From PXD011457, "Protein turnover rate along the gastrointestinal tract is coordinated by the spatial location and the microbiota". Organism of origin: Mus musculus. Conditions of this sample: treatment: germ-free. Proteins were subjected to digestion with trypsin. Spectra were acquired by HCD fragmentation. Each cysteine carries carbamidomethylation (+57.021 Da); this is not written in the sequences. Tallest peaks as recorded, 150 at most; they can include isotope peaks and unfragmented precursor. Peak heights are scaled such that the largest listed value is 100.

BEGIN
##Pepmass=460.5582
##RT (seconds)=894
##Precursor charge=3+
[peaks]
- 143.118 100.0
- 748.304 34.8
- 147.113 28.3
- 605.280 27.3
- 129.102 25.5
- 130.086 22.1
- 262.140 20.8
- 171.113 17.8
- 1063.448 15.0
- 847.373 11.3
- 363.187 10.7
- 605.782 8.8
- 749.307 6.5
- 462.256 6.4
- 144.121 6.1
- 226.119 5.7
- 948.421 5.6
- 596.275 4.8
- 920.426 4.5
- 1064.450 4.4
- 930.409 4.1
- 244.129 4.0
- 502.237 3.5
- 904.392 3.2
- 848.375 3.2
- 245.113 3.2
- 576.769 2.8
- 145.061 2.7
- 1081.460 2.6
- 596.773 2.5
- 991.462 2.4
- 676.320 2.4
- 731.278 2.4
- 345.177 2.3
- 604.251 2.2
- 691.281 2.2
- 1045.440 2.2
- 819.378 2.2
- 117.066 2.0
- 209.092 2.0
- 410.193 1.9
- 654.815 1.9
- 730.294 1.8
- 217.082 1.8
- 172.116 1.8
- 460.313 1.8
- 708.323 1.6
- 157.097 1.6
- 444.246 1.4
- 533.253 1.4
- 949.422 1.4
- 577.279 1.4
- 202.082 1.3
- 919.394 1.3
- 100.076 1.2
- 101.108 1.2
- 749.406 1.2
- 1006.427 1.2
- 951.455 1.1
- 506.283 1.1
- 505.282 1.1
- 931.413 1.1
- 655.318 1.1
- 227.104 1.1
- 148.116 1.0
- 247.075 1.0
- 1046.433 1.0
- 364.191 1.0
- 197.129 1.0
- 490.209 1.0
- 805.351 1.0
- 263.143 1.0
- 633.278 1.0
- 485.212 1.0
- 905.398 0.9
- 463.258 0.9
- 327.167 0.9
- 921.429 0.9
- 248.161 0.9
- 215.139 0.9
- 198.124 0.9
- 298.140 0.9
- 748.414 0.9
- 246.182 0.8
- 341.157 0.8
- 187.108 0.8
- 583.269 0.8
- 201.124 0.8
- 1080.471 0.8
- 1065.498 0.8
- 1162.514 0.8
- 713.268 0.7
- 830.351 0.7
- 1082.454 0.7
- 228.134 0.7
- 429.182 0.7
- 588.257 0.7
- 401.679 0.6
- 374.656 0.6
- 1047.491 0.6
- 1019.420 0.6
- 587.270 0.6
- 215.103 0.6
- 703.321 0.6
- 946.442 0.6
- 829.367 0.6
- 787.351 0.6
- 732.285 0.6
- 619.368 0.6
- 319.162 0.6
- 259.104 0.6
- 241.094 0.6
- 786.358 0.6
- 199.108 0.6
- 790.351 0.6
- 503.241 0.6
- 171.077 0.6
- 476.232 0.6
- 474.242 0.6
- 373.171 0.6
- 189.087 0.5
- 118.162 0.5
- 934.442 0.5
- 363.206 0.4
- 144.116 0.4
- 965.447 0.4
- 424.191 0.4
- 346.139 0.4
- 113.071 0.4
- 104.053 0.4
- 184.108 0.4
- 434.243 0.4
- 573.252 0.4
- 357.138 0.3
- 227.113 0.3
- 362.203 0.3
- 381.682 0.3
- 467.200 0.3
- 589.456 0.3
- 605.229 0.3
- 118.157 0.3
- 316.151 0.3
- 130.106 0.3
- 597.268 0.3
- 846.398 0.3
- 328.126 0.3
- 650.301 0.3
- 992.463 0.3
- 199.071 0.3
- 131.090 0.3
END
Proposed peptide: AVGSNSRMDVTDK
Chance of being right: 99%
Other contenders: none found
Modified residues: none | Formula: C54H94N18O22S | Mass error: +1.2 ppm | Share of listed intensity explained: 65% | Bonds covered: 11 of 12 | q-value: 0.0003 | Organism: Mus musculus | Measured neutral mass: 1378.653 Da
Peaks accounted for: 143.118 a2+ | 147.113 y1+ | 605.280 y11++ | 129.102 y1-H2O+ | 130.086 y1-NH3+ | 262.140 y2+ | 171.113 b2+ | 363.187 y3+ | 605.782 y11++ isotope | 462.256 y4+ | 144.121 a2+ isotope | 596.275 y11-H2O++ | 244.129 y2-H2O+ | 245.113 y2-NH3+ | 576.769 y10++ | 145.061 GS internal | 596.773 y11-H2O++ isotope | 345.177 y3-H2O+ | 117.066 GS-CO internal | 654.815 y12++ | 217.082 TD internal | 172.116 b2+ isotope | 708.323 y6+ | 157.097 VG internal | 444.246 y4-H2O+ | 533.253 y9++ | 577.279 y5+ | 202.082 SN internal | 101.108 Imm-K | 951.455 y8+ | 655.318 y12++ isotope | 148.116 y1+ isotope | 247.075 MD internal | 364.191 y3+ isotope | 490.209 SRMD internal | 263.143 y2+ isotope | 463.258 y4+ isotope | 298.140 DVT-H2O internal | 187.108 DV-CO internal | 201.124 VT internal | 1065.498 y9+ | 228.134 b3+ | 1047.491 y9-H2O+ | 215.103 DV internal | 259.104 GSN internal | 241.094 GSN-H2O internal | 786.358 b8-NH3+ | 476.232 y8++ | 189.087 TD-CO internal | 104.053 Imm-M | 316.151 DVT internal | 130.106 y1-H2O+ isotope | 199.071 TD-H2O internal | 131.090 y1-NH3+ isotope